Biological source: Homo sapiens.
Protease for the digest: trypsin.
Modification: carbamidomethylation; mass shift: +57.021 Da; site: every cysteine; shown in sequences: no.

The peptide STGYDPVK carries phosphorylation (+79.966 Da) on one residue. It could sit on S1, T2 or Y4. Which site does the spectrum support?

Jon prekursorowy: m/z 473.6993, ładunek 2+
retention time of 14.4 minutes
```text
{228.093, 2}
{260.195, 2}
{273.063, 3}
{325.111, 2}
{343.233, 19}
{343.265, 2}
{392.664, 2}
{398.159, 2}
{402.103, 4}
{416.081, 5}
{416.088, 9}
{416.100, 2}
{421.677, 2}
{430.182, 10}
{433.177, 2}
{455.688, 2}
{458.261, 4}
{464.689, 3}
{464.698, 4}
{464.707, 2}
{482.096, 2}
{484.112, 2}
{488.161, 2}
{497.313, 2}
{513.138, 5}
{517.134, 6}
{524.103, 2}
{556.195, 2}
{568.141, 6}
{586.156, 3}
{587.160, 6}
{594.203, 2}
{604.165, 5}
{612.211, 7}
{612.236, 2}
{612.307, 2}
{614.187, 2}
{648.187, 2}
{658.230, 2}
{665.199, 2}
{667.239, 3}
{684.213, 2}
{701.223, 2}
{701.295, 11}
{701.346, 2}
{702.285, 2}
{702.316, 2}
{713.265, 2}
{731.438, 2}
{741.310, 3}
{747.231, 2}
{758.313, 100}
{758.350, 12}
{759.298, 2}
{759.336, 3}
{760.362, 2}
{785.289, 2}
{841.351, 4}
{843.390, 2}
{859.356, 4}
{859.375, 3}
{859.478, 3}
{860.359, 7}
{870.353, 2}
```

The modification is located at Y4, i.e. STGY[Phospho]DPVK. The signal assigned to y5 at 701.295 and y6 at 758.313 is compatible with Y4 and not with T2. The ions y7++ at 430.182, y5 at 701.295 and y6 at 758.313 fit Y4 and not S1.

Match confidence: high
Matched peaks: y3 = 343.233, int. TGY[Phospho] = 402.103, int. GY[Phospho]D = 416.088, y7-NH3++ = 421.677, y7++ = 430.182, y4 = 458.261, p-H2O++ = 464.698, int. GY[Phospho]DP = 513.138, int. TGY[Phospho]D = 517.134, b5-H2O = 586.156, b5 = 604.165, b6 = 701.223, y5 = 701.295, y6 = 758.313, y7-H2O = 841.351, y7 = 859.356